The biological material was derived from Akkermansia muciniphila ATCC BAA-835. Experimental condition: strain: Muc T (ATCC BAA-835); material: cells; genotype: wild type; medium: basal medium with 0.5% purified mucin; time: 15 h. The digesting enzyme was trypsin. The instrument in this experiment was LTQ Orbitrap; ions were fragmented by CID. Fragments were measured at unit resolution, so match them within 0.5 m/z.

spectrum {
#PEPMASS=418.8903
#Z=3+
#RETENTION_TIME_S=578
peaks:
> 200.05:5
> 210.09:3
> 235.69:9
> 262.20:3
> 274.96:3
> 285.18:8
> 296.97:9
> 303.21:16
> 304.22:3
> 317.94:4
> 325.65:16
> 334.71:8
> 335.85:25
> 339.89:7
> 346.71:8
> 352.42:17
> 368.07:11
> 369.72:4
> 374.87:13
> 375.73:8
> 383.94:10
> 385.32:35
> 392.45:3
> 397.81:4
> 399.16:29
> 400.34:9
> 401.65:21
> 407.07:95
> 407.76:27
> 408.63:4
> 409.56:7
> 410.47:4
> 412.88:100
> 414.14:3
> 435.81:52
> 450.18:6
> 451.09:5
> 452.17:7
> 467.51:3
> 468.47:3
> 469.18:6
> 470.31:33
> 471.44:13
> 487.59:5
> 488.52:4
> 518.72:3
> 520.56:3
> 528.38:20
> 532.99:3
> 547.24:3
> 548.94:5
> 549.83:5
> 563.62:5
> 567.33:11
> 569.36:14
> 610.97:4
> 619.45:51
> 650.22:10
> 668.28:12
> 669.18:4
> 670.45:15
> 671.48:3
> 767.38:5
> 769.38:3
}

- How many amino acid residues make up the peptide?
  Number of residues: 12.

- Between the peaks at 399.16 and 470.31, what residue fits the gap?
  With a residue mass of 71.04, alanine (A) matches the gap of 71.15.

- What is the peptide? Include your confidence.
  - QANATVTVAHSR [high]

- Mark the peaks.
  y2: 262.20
y3: 399.16
y4: 470.31
y4 2+: 235.69
y5: 569.36
y6: 670.45
y6 2+: 335.85
y8 2+: 435.81
y10 2+: 528.38
b6-H2O: 567.33
b7-H2O 2+: 334.71
y7 2+ or b4: 385.32
p-H2O 3+: 412.88
y3 isotope: 400.34
y6 isotope: 671.48

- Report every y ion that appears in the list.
  y2, y3, y4, y5, y6, y8 and y10.

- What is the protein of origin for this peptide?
  Bifunctional protein FolD (folD, B2UM17), residues 181 to 192.